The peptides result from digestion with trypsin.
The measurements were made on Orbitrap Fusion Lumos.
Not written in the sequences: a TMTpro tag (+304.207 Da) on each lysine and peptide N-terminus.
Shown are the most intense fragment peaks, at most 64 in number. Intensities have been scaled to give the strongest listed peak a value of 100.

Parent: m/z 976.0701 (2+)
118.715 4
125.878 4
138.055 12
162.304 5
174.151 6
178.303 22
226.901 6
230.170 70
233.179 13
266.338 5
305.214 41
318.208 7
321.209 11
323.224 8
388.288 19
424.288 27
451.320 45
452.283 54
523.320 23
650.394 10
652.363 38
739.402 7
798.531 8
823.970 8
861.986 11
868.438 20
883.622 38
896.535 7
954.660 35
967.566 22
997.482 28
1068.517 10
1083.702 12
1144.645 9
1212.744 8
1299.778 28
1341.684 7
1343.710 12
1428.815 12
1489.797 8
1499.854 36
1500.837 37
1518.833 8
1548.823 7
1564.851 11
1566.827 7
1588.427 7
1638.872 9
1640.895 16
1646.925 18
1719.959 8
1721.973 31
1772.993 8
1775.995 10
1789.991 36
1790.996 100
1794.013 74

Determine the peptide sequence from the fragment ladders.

Precursor m/z 976.0701 at 2+ works out to 1950.126 Da neutral mass.

y ladder (C-terminus first), start = water + proton (19.018):
y1 451.320: +432.302 = K(+304.21)
y2 883.622: +432.302 = K(+304.21)
y3 954.660: +71.038 = A
y4 1083.702: +129.042 = E
y5 1212.744: +129.042 = E
y6 1299.778: +87.034 = S
y7 1428.815: +129.037 = E
y8 1499.854: +71.039 = A
Step from the final y ion to the whole peptide (MH+): 451.28 = F with the terminal +304.21

b series | from N-terminus | start H+ (1.007):
b1 452.283: +451.276 = F with the terminal +304.21
b2 523.320: +71.037 = A
b3 652.363: +129.043 = E
b4 739.402: +87.039 = S
b5 868.438: +129.036 = E
b6 997.482: +129.044 = E
b7 1068.517: +71.035 = A
MH+ - H2O - last b ion: 864.61 = a mass that would fit K(+304.21) + K(+304.21)

Answer: the peptide is FAESEEAKK, with calculated mass 1950.124 Da.

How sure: 99%
Peak annotations:
305.21	intact tag
424.29	a1
451.32	y1
452.28	b1
523.32	b2
650.39	y6(2+)
652.36	b3
739.40	b4
868.44	b5
883.62	y2
954.66	y3
967.57	parent-17(2+)
997.48	b6
1068.52	b7
1083.70	y4
1212.74	y5
1299.78	y6
1428.82	y7
1499.85	y8